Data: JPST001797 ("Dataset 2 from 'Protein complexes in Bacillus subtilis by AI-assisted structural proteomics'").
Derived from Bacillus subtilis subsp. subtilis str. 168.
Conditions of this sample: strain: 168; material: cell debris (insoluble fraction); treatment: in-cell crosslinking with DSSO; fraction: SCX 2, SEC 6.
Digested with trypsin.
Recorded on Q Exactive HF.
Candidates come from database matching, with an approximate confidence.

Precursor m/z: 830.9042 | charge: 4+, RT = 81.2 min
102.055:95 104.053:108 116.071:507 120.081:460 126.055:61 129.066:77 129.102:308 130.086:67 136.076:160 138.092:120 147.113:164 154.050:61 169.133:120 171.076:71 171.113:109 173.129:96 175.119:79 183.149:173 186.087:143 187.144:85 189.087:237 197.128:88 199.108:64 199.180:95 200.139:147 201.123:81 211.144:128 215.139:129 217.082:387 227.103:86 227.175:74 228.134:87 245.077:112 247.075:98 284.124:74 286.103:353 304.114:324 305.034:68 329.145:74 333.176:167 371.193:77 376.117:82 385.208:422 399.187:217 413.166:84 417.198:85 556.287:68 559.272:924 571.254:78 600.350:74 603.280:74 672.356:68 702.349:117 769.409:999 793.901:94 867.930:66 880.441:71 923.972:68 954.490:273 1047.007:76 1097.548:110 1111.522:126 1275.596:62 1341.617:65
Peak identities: {"769.409": "y7", "559.272": "y5", "120.081": "immonium F", "385.208": "y7++", "217.082": "b2", "286.103": "b3-H2O", "304.114": "b3", "129.102": "y1-H2O", "954.490": "y9", "189.087": "a2", "399.187": "b4-H2O", "183.149": "internal-LP-CO", "333.176": "y3", "147.113": "y1", "200.139": "internal-AK", "186.087": "internal-GQ", "211.144": "internal-LP", "169.133": "internal-PV-CO", "245.077": "internal-DE", "104.053": "immonium M", "247.075": "internal-DM", "173.129": "internal-SL-CO", "102.055": "immonium E", "793.901": "b15++", "197.128": "internal-PV", "228.134": "internal-NI", "227.103": "internal-PE", "417.198": "b4", "413.166": "internal-PEGE", "201.123": "internal-SL", "571.254": "internal-PDMNI", "284.124": "internal-PEG", "600.350": "internal-PVGFAK", "880.441": "y8-NH3", "672.356": "y6", "923.972": "b17++", "130.086": "y1-NH3", "199.108": "internal-PE-CO"}
Likeliest peptide: SESLPVGFAKPDMNIFIM[+15.9949]DEEGQPLPEGEK
Confidence: 85%
PTMs: oxidation on M18; Monoisotopic mass: 3319.5628 Da; Precursor mass error: +7.5 ppm; Bond coverage: 11 of 29; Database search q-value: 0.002; Measured neutral mass: 3319.588 Da; Residues the ladder does not order: S1-E2, P5-I15, F16-I17, M18-E21, G22-Q23, P26-E27, G28-E29